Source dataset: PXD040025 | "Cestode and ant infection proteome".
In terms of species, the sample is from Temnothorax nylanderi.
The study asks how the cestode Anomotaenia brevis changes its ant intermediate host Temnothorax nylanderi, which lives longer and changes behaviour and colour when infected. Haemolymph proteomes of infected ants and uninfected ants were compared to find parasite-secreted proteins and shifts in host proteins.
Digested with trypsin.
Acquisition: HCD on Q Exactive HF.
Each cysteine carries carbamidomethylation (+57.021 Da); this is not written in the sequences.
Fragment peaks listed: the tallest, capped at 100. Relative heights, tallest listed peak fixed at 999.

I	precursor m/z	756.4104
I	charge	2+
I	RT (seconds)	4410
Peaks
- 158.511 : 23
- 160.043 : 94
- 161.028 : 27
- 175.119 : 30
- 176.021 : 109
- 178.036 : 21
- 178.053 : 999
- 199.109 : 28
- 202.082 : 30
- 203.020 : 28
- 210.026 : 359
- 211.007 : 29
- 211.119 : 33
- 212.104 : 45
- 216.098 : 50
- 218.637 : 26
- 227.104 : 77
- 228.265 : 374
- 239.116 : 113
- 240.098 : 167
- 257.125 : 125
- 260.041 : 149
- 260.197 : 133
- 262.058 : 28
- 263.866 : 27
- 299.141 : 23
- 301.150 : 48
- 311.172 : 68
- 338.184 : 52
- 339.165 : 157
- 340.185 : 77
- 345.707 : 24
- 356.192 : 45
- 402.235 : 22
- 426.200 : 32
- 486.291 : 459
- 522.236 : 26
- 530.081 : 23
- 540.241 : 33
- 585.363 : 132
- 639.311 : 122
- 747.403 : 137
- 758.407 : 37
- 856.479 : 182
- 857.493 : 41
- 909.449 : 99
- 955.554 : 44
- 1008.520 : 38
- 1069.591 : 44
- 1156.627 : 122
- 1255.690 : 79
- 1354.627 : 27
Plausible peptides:
  QQVSNVVGDVPELK (99%)
Precursor mass error: +4.7 ppm
Bonds covered: 8 of 13
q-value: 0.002
Measured neutral mass: 1510.806 Da
Termini: one end was not made by the enzyme
Explained peaks:
260.197  y2 +LK
486.291  y4 +PE
585.363  y5 +V
856.479  y8 +VGD
955.554  y9 +V
1069.591  y10 +N
1156.627  y11 +S
1255.690  y12 +V
257.125  b2 +QQ
356.192  b3 +V
239.116  b2-18
240.098  b2-17
338.184  b3-18
339.165  b3-17
426.200  b4-17
540.241  b5-17
639.311  b6-17
909.449  b9-18
1008.520  b10-18
747.403  parent-18^2+
199.109  PE-28 internal
202.082  SN internal
227.104  PE internal
301.150  VSN internal
340.185  PEL internal